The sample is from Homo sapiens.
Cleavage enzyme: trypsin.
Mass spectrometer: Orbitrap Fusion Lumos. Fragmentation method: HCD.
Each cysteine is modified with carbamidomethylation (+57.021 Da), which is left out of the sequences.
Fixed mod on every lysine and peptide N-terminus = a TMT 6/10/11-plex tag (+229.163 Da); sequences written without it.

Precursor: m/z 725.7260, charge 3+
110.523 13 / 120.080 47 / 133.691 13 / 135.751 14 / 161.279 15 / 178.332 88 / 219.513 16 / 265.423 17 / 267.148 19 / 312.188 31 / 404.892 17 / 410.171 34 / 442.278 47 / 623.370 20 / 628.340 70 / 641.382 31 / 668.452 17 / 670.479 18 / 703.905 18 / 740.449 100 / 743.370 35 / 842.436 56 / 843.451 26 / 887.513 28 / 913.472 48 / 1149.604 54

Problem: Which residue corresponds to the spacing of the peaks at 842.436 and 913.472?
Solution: Delta = 71.036; match: alanine (A) (residue mass 71.037).

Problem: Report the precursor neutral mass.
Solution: The neutral mass is 2174.156 Da, from (m/z − 1.00728) × 3.

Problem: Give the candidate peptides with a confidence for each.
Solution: {"VNPTVFFDIAVDGEPLGR": "very high"}

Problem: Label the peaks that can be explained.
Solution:
y4: 442.278
y6: 628.340
y7: 743.370
y8: 842.436
y9: 913.472
b4: 641.382
b5: 740.449
b6: 887.513
b8: 1149.604
b4-H2O: 623.370
FFD internal: 410.171
immonium F: 120.080

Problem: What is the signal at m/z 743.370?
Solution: It is y7 at m/z 743.370: the last 7 residues (DGEPLGR), charge 1+.